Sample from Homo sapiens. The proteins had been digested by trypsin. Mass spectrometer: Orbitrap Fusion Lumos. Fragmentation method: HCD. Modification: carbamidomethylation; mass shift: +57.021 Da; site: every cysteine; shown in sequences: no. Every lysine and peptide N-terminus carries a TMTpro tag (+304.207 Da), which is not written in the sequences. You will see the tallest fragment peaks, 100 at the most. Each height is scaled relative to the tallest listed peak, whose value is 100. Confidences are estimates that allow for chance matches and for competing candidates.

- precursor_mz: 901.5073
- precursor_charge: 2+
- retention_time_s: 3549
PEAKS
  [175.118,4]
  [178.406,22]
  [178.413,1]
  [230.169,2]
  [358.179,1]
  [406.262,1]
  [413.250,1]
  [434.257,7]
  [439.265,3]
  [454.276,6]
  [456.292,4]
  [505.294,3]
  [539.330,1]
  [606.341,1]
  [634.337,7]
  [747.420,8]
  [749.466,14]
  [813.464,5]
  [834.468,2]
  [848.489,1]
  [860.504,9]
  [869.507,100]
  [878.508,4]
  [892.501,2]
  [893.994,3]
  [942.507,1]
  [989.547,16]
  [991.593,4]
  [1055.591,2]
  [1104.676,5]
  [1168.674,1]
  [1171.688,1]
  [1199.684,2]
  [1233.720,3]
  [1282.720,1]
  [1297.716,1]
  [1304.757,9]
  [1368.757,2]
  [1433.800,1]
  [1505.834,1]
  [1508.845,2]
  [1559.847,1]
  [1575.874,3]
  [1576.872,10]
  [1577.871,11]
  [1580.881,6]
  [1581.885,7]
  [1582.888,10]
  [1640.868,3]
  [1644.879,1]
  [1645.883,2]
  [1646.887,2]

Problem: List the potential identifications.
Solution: EAELLEPLM(+15.99)PAIR
ID confidence: near certain

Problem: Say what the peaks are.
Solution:
* 175.118 = y1
* 358.179 = int(PLM(+15.99))
* 406.262 = a1
* 434.257 = b1
* 439.265 = y4-NH3
* 456.292 = y4
* 505.294 = b2
* 539.330 = y5-CH4SO
* 606.341 = a3
* 634.337 = b3
* 747.420 = b4
* 749.466 = y7-CH4SO
* 813.464 = y7
* 860.504 = b5
* 869.507 = precursor-CH4SO++
* 878.508 = y8-CH4SO
* 892.501 = precursor-H2O++
* 942.507 = y8
* 989.547 = b6
* 991.593 = y9-CH4SO
* 1055.591 = y9
* 1104.676 = y10-CH4SO
* 1168.674 = y10
* 1171.688 = a8
* 1199.684 = b8
* 1233.720 = y11-CH4SO
* 1282.720 = b9-CH4SO
* 1297.716 = y11
* 1304.757 = y12-CH4SO
* 1368.757 = y12

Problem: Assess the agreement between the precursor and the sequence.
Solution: The calculated m/z is 901.5063, so the error is +1.1 ppm.

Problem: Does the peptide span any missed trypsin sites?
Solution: Missed sites: 0.

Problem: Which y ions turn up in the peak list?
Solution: y1, y4, y7, y8, y9, y10, y11 and y12.

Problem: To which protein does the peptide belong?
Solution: Coatomer subunit beta (COPB1, P53618), residues 129 to 141.